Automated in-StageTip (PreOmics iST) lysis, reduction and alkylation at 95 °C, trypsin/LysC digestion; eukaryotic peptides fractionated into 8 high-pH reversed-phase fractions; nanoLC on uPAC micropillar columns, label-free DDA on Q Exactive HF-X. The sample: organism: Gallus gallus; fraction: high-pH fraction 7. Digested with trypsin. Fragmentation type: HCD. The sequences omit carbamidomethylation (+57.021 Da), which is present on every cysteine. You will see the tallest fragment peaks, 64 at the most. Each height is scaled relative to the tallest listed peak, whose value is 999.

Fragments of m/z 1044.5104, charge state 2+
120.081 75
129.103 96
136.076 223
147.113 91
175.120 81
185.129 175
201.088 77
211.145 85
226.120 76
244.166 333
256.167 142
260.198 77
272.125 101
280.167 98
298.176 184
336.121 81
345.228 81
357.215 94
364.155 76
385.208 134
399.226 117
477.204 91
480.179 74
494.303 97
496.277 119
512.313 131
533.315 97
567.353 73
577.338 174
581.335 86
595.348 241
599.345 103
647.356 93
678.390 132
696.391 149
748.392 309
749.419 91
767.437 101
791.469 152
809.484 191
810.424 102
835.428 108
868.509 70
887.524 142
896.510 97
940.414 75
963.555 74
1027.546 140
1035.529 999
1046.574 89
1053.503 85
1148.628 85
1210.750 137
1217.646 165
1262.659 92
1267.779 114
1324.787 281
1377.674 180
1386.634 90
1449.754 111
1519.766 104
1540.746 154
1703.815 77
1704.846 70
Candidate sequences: {"IAAEYYDNLPQYNSWIK": 0.99}
Elemental formula: C98H138N22O29 | Precursor error: +3.0 ppm | Backbone bonds with an ion: 13 of 16 | Source protein: Sphingolipid delta(4)-desaturase DES1 (DEGS1, Q5F3C1) | Position in protein: 279-295 | Neutral mass: 2087.006 Da
Marked peaks:
y8: 1035.529
Y immonium: 136.076
y11: 1377.674
b2: 185.129
y12: 1540.746
b3: 256.167
b4: 385.208
y6: 810.424
int AAE: 272.125
y4: 533.315
y1-H2O: 129.103
a4: 357.215
y5: 647.356
y10: 1262.659
y1: 147.113
y9: 1148.628
b9: 1053.503
y2: 260.198
y13: 1703.815
int AEY: 364.155
b8: 940.414